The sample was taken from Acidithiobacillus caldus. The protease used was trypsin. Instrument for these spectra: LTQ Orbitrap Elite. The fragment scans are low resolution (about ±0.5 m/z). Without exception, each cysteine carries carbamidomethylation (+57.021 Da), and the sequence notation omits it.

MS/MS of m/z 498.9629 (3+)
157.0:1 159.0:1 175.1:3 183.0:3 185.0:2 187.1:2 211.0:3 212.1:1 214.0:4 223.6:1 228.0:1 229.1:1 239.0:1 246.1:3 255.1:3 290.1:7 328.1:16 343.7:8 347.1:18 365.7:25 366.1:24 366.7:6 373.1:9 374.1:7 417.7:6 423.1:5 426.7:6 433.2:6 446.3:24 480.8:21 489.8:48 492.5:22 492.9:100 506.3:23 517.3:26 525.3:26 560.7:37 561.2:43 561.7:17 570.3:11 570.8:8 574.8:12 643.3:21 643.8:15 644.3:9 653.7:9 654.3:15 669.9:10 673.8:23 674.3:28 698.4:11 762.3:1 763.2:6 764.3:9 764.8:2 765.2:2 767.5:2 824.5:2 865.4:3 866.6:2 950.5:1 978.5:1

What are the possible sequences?
VGAVRPSPTLAVTAR, probability 98%

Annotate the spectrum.
| m/z | ion |
|---|---|
| 175.1 | y1 |
| 246.1 | y2 |
| 347.1 | y3 |
| 366.1 | y7(2+) |
| 433.2 | b9(2+) |
| 446.3 | y4 |
| 480.8 | b10-H2O(2+) |
| 489.8 | b10(2+) |
| 492.9 | precursor-H2O(3+) |
| 517.3 | y5 |
| 525.3 | b11(2+) |
| 574.8 | b12(2+) |
| 669.9 | y13(2+) |
| 698.4 | y14(2+) |
| 764.3 | b8 |
| 865.4 | b9 |
| 866.6 | b9 iso1 |
| 978.5 | b10 |

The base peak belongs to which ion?
Peak m/z 492.9 -> precursor-H2O(3+): the whole peptide after loss of water.

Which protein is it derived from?
Aminotransferase (BAE27_15645, A0A1E7Z0V2), residues 9 to 23.